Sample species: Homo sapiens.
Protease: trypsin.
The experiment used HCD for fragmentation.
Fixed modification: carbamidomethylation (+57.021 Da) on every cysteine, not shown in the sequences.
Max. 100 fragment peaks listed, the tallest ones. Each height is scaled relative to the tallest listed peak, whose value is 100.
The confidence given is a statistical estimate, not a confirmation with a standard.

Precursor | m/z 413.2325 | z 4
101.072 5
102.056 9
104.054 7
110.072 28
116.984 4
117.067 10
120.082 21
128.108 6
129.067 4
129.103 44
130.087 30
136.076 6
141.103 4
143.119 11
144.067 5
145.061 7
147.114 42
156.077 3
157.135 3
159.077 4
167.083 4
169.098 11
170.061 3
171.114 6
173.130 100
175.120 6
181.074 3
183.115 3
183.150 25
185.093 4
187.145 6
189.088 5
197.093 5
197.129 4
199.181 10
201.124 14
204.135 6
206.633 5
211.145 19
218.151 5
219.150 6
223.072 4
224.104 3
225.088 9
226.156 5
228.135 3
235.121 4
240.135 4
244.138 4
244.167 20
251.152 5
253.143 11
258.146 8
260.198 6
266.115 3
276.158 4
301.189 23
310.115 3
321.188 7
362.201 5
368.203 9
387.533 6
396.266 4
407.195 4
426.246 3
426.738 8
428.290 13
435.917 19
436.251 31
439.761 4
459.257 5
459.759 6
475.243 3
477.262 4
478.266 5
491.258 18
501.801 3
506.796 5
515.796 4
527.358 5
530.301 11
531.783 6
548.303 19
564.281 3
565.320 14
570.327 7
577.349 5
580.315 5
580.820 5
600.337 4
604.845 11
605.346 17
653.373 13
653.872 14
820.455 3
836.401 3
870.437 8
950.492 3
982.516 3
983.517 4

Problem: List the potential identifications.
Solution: SLGSPLLHERGNIEK (0.99)

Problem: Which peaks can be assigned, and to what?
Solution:
imm E	102.056
imm H	110.072
y1-H2O	129.103
y1-NH3	130.087
y1	147.114
a2	173.130
b2-H2O	183.115
b2	201.124
b3-H2O	240.135
b3	258.146
y2	276.158
y11+++	435.917
y9++	548.303
y10++	604.845
y11++	653.373
y11++ M+1	653.872
y8	982.516

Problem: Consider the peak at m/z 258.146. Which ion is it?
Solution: The ion b3 gives the peak at m/z 258.146; it corresponds to the first 3 residues (SLG), charge 1+.

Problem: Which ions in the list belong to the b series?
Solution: b2 and b3.

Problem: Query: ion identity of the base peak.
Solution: The signal at m/z 173.130 corresponds to a2, namely the first 2 residues (SL), charge 1+, minus CO.

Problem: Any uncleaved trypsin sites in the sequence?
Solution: Number missed: 1, directly after R10.